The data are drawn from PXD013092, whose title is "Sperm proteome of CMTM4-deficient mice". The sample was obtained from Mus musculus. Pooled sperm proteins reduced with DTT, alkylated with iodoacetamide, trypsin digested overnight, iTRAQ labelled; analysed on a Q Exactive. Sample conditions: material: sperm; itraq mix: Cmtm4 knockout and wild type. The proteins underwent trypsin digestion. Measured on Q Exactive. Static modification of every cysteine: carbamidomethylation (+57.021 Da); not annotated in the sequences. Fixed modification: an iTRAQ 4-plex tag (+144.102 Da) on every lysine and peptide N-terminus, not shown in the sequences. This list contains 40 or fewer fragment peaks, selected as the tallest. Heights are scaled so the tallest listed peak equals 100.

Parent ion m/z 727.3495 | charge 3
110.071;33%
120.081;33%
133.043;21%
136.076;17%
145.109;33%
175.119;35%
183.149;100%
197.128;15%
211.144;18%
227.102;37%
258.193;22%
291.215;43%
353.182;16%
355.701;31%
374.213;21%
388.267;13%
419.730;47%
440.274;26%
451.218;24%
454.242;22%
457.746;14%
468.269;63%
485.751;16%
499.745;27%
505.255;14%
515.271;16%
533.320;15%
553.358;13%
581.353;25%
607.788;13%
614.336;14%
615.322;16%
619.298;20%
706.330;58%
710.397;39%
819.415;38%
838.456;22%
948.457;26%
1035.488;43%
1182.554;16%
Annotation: [(110.071, "immonium H"), (120.081, "immonium F"), (133.043, "immonium C(cam)"), (145.109, "tag ion"), (175.119, "y1"), (355.701, "b5++"), (374.213, "y4"), (419.730, "b6++"), (440.274, "a3"), (468.269, "b3"), (499.745, "b7++"), (505.255, "y5"), (553.358, "a4"), (581.353, "b4"), (607.788, "b9-H2O++"), (619.298, "y6"), (706.330, "y7"), (710.397, "b5"), (819.415, "y8"), (838.456, "b6"), (948.457, "y9"), (1035.488, "y10"), (1182.554, "y11")]
Proposed sequence: VSHLEQCFSELSNMAAGR, high, 99%
Modifications: only the fixed ones
Chemical formula: C88[13C]3H146N27[15N]O30S2
Calculated monoisotopic mass: 2179.0272 Da
Precursor mass error: -0.2 ppm
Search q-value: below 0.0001
From protein: Spectrin beta chain, erythrocytic (Sptb, P15508)
Residues: 604-621
Species: Mus musculus
Measured neutral mass: 2179.027 Da